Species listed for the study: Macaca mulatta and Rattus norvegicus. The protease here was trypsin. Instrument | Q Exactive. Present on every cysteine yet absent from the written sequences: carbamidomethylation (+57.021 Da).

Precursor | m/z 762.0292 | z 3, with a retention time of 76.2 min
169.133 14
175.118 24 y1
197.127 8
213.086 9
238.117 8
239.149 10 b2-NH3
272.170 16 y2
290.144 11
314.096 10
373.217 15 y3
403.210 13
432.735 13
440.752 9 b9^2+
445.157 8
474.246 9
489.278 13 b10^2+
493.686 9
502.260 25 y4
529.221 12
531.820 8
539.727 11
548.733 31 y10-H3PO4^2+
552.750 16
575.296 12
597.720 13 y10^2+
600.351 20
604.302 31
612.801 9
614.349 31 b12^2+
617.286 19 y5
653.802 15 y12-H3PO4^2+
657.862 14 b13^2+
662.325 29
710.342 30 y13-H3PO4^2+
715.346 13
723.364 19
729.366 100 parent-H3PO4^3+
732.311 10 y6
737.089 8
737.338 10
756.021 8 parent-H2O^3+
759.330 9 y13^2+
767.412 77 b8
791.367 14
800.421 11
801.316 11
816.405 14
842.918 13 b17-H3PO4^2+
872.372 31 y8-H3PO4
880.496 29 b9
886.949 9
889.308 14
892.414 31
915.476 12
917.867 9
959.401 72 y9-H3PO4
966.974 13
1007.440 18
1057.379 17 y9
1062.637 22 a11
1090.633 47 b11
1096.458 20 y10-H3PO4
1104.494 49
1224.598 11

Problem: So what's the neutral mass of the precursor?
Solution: Result 2283.066 Da; calc: (m/z − 1.00728) × 3.

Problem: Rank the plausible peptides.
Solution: VRKPGGGDLPLHSAS(+79.97)DDETPR (prob. 0.99)

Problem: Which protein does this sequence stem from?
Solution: BTB/POZ domain-containing protein 8 (Btbd8, D4A0X3, Rattus norvegicus), residues 1281 to 1301; number of other genes with the same peptide: 1.

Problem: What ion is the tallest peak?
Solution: The identity of the m/z 729.366 peak is parent-H3PO4^3+: the whole peptide after loss of phosphoric acid.